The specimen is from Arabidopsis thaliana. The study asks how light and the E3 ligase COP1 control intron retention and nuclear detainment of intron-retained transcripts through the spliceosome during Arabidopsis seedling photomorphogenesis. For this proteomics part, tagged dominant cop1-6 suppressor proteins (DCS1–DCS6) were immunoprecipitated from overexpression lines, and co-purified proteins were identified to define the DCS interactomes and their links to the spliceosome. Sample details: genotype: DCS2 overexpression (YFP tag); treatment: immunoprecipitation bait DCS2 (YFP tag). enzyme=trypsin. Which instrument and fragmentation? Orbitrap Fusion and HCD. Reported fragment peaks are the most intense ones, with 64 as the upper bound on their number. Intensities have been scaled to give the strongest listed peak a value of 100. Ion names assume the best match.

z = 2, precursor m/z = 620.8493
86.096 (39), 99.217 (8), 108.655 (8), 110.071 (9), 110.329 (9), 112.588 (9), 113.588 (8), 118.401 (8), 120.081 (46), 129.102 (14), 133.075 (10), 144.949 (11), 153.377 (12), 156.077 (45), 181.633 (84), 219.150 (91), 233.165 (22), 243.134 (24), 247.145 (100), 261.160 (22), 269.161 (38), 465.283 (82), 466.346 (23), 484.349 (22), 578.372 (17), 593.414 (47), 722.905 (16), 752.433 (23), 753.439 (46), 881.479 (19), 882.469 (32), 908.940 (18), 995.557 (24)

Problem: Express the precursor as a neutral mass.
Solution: 1239.684 Da, the result of (m/z minus 1.00728) times 2.

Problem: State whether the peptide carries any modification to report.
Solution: No modifications to list.

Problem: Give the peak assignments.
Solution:
ion	m/z
L/I immonium	86.096
H immonium	110.071
F immonium	120.081
y1+	156.077
a2+	219.150
FL-CO internal	233.165
LE internal	243.134
b2+	247.145
FL internal	261.160
y2+	269.161
y4+	465.283
y5+	578.372
y7+	752.433
y8+	881.479

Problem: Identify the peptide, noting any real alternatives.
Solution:
1. VFLESSLPVIH, probability 99%